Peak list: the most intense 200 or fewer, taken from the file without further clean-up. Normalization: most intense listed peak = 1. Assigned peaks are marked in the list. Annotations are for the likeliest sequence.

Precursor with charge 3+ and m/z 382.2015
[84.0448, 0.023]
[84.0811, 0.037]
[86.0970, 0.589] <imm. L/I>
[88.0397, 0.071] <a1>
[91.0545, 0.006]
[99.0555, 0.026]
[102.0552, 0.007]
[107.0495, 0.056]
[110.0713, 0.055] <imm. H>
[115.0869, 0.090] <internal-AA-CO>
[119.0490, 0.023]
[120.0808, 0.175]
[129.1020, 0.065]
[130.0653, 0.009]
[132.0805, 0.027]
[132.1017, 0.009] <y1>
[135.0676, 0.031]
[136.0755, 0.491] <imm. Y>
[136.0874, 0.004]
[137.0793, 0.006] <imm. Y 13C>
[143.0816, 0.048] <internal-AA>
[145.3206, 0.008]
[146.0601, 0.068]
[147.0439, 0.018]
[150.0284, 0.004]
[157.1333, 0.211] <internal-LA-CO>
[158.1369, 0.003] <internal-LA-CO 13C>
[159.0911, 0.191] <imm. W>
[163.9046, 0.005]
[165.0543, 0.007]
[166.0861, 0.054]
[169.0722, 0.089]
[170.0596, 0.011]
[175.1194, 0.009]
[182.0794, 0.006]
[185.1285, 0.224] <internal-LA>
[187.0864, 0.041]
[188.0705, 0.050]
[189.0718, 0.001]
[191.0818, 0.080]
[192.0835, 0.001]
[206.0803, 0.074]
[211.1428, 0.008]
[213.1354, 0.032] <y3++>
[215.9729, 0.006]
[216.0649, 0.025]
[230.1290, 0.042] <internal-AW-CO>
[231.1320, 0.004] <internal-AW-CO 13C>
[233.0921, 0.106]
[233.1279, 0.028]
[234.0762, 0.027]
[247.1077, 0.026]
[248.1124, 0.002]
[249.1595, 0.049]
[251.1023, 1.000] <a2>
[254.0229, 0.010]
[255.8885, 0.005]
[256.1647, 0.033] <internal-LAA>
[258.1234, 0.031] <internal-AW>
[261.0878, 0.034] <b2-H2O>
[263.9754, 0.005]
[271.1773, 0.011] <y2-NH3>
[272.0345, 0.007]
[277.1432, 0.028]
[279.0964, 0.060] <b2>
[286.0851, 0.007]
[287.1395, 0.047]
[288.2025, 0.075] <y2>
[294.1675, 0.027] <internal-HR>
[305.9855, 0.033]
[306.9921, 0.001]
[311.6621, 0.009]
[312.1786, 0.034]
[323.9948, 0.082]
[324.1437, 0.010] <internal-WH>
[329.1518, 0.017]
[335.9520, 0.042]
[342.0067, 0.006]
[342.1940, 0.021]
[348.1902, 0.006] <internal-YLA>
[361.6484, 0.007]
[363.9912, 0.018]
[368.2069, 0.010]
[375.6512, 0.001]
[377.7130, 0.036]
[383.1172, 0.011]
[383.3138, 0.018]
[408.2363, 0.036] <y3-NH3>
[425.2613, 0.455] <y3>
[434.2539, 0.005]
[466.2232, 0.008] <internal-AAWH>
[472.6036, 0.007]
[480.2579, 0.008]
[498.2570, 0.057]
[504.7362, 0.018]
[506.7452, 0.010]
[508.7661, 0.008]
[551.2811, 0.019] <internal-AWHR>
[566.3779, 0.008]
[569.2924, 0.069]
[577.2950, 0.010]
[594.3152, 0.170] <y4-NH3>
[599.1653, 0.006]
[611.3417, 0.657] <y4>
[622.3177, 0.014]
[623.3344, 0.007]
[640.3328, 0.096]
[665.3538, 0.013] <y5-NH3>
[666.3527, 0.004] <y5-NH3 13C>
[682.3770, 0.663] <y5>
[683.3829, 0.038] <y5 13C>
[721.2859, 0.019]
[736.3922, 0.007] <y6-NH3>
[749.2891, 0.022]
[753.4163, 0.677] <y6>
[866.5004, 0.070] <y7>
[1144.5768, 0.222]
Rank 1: DYLAAWHRL
Certainty: near certain
Alternative assignments: none close
Modifications: none
Chemical formula: C54H77N15O13
Monoisotopic mass: 1143.5825 Da
Precursor error: +0.1 ppm
Share of listed intensity explained: 73%
Order taken from the database: D1-Y2

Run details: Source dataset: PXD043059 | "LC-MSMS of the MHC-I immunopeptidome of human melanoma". Sample species: Homo sapiens. Sample details: extract: MHC class I immunoprecipitated peptides. Sample preparation did not include digestion with a protease. Acquired on orbitrap.